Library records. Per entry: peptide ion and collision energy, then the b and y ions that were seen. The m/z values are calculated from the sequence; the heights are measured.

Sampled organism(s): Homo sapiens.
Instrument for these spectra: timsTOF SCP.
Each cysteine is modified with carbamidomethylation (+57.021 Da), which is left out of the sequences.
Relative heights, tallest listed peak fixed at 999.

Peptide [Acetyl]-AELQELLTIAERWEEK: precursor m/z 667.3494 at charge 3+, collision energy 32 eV
> 243.098 999 b2;
> 356.182 751 b3;
> 484.240 349 b4;
> 581.299 520 y9²⁺;
> 613.283 579 b5;
> 758.904 627 y12²⁺;
> 822.933 969 y13²⁺;
> 879.475 674 y14²⁺;
> 943.997 367 y15²⁺

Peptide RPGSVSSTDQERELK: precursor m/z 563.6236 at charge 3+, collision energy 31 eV
> 273.174 707 y4²⁺;
> 292.661 829 b6²⁺;
> 389.239 579 y3;
> 398.215 909 b4;
> 401.725 473 y6²⁺;
> 444.215 569 b9²⁺;
> 459.238 494 y7²⁺;
> 497.283 494 b5;
> 509.762 802 y8²⁺;
> 545.341 999 y4;
> 553.278 627 y9²⁺;
> 584.315 771 b6;
> 650.816 590 b12²⁺;
> 671.347 856 b7;
> 674.383 128 y5;
> 715.337 819 b13²⁺;
> 766.881 446 y14²⁺;
> 771.879 542 b14²⁺;
> 772.395 526 b8;
> 802.442 393 y6;
> 887.422 250 b9;
> 917.469 473 y7;
> 1018.516 526 y8

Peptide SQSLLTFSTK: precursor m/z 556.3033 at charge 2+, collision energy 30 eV
> 248.160 291 y2;
> 303.130 520 b3;
> 335.193 262 y3;
> 482.261 207 y4;
> 583.309 171 y5;
> 630.346 155 b6;
> 696.393 999 y6;
> 777.414 346 b7;
> 809.477 265 y7;
> 896.509 165 y8;
> 965.494 259 b9

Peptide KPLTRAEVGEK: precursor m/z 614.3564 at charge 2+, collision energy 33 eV
> 333.177 803 y3;
> 432.245 980 y4;
> 561.288 719 y5;
> 596.388 784 b5;
> 632.325 495 y6;
> 889.474 765 y8;
> 895.536 821 b8;
> 952.557 663 b9;
> 1002.558 243 y9;
> 1081.600 523 b10;
> 1099.611 999 y10

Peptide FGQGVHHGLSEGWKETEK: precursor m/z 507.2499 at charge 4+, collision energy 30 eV
> 205.097 393 b2;
> 276.155 393 y2;
> 317.674 673 y5²⁺;
> 333.156 390 b3;
> 377.203 411 y3;
> 382.185 369 b7²⁺;
> 390.177 333 b4;
> 410.696 429 b8²⁺;
> 410.714 659 y6²⁺;
> 439.224 942 y7²⁺;
> 467.238 641 b9²⁺;
> 489.246 92 b5;
> 503.746 283 y8²⁺;
> 506.246 999 y4;
> 547.262 294 y9²⁺;
> 575.275 326 b11²⁺;
> 603.786 464 b12²⁺;
> 603.804 471 y10²⁺;
> 626.305 209 b6;
> 632.314 492 y11²⁺;
> 634.341 723 y5;
> 696.826 376 b13²⁺;
> 700.844 390 y12²⁺;
> 760.873 39 b14²⁺;
> 763.363 32 b7;
> 769.373 776 y13²⁺;
> 818.908 344 y14²⁺;
> 820.385 386 b8;
> 820.420 539 y6;
> 825.395 163 b15²⁺;
> 847.418 432 y15²⁺;
> 875.918 443 b16²⁺;
> 877.441 262 y7;
> 940.440 163 b17²⁺;
> 1006.484 397 y8;
> 1020.501 227 b10;
> 1093.516 234 y9;
> 1206.565 205 b12;
> 1206.600 71 y10;
> 1263.622 145 y11

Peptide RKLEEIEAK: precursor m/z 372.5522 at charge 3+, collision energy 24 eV
> 218.150 723 y2;
> 285.203 999 b2;
> 347.193 552 y3;
> 460.277 690 y4;
> 589.319 731 y5;
> 656.373 837 b5;
> 718.362 528 y6

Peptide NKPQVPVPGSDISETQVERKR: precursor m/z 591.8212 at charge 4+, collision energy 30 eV
> 284.166 682 b5²⁺;
> 468.257 329 b4;
> 567.325 461 b5;
> 724.379 550 y12²⁺;
> 752.889 473 y13²⁺;
> 763.446 401 b7;
> 801.416 999 y14²⁺;
> 899.476 161 y16²⁺